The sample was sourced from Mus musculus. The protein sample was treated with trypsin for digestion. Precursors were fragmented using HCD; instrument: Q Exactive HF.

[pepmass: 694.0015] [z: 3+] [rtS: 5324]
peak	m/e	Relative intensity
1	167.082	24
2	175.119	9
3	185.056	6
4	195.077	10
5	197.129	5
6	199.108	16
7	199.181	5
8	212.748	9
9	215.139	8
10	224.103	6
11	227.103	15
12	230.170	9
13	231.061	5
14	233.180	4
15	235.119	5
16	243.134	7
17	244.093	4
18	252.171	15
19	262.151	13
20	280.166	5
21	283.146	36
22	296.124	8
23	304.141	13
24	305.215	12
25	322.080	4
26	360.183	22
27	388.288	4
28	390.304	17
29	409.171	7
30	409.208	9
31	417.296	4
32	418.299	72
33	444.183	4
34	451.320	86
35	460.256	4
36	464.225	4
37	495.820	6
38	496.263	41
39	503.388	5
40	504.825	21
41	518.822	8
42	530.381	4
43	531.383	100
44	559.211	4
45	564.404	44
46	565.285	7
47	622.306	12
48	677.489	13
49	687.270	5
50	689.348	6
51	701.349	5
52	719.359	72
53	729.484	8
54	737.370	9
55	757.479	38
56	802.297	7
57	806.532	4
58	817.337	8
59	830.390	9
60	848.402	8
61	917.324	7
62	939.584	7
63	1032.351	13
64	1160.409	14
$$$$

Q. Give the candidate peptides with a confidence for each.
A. [TMTpro]-LLPELS[Phospho]PEPGS[Phospho]PHSR - firm, 99%

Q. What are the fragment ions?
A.
y1: 175.119
y2: 262.151
y4: 496.263
y7: 817.337
y7^2: 409.171
b1: 418.299
b2: 531.383
b4: 757.479
y5-H3PO4: 565.285
y5-H3PO4^2: 283.146
y6-H3PO4: 622.306
y7-H3PO4: 719.359
y7-H3PO4^2: 360.183
y8-H3PO4: 848.402
b6-H3PO4: 939.584
a1: 390.304
a2: 503.388
a4: 729.484
internal PE-CO: 199.108
internal EL-CO: 215.139
internal PE: 227.103
internal PH: 235.119
internal EL: 243.134
internal PGS[Phospho]: 322.080
tag ion: 305.215

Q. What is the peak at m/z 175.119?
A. That peak, m/z 175.119, is y1: the last residue (R), charge 1+.

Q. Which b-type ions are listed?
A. b1, b2 and b4.

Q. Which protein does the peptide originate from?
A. Transmembrane channel-like protein 8 (Tmc8, Q7TN58), residues 653 to 667 (other genes whose proteins hold it: 1).